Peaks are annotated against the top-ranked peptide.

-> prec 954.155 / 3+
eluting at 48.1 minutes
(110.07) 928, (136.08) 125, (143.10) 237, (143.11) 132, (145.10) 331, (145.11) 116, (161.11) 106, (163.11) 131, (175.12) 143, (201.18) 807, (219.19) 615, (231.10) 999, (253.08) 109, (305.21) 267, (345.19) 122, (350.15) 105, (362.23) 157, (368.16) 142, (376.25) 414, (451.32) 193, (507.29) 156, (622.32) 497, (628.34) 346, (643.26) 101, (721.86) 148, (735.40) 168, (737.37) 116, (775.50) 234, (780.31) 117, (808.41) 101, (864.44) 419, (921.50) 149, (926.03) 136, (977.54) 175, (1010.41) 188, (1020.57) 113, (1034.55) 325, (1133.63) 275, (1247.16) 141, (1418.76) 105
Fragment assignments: imm. H = 110.07, y2+ = 231.10, y3-H2O+ = 350.15, y3+ = 368.16, b1+ = 376.25, b2+ = 507.29, b3+ = 622.32, int(PSVDED) = 643.26, y10++ = 721.86, b4+ = 735.40, b5+ = 864.44, b12++ = 926.03, b6+ = 977.54, y9+ = 1010.41, b7+ = 1034.55, b18++ = 1247.16, b11+ = 1418.76
Interpretation: [iTRAQ8plex]-AMDLELGVLGDK[iTRAQ8plex]PSVDEDHPD
Certainty: secure, 99%
Modifications: an iTRAQ 8-plex tag on the N-terminus and an iTRAQ 8-plex tag on K12
Formula: C109[13C]14H198N30[15N]2O43S
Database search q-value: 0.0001
Protein: Uncharacterized protein (C7M84_001899, A0A423TSI6)
Specificity: one end was not made by the enzyme
Residues the ladder does not order: V8-D11, P13-D18, P20-D21

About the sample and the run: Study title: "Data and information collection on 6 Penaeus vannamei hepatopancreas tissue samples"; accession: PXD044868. Sample source (organism): Penaeus vannamei. Conditions of this sample: material: hepatopancreas; treatment: white spot syndrome virus infection; time: 12 h post infection. The proteins underwent trypsin digestion. MS used: Q Exactive HF.